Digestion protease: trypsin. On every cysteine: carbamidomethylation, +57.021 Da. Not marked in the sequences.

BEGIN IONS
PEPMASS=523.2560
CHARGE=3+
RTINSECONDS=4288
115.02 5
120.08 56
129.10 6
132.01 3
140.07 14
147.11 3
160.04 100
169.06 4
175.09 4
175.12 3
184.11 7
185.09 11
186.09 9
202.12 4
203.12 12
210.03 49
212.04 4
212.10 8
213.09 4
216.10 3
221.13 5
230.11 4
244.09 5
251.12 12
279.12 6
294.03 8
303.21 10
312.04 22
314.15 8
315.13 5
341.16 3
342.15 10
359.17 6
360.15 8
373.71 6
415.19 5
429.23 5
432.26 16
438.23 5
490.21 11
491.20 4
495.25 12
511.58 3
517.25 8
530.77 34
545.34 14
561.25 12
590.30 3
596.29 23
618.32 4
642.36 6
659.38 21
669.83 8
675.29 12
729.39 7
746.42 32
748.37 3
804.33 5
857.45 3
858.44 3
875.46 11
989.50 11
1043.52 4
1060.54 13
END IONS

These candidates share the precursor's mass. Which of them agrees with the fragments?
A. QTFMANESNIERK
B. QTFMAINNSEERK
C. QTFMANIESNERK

The answer is A.

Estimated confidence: 99%
Fragment assignments:
* 120.08 = imm(F)
* 129.10 = y(1)-H2O
* 147.11 = y(1)
* 186.09 = internal-AN
* 202.12 = a(2)
* 212.10 = b(2)-H2O
* 213.09 = b(2)-NH3
* 216.10 = internal-NE-CO
* 230.11 = b(2)
* 244.09 = internal-NE
* 251.12 = internal-FM-CO
* 279.12 = internal-FM
* 303.21 = y(2)
* 315.13 = internal-ANE
* 359.17 = b(3)-H2O
* 360.15 = b(3)-NH3
* 373.71 = y(6)++
* 429.23 = y(7)-H2O++
* 432.26 = y(3)
* 438.23 = y(7)++
* 490.21 = b(4)-H2O
* 495.25 = y(8)++
* 517.25 = parent-H2O+++
* 530.77 = y(9)++
* 545.34 = y(4)
* 561.25 = b(5)-H2O
* 596.29 = y(10)++
* 642.36 = y(5)-NH3
* 659.38 = y(5)
* 669.83 = y(11)++
* 675.29 = b(6)-H2O
* 729.39 = y(6)-NH3
* 746.42 = y(6)
* 804.33 = b(7)-H2O
* 857.45 = y(7)-H2O
* 875.46 = y(7)
* 989.50 = y(8)
* 1060.54 = y(9)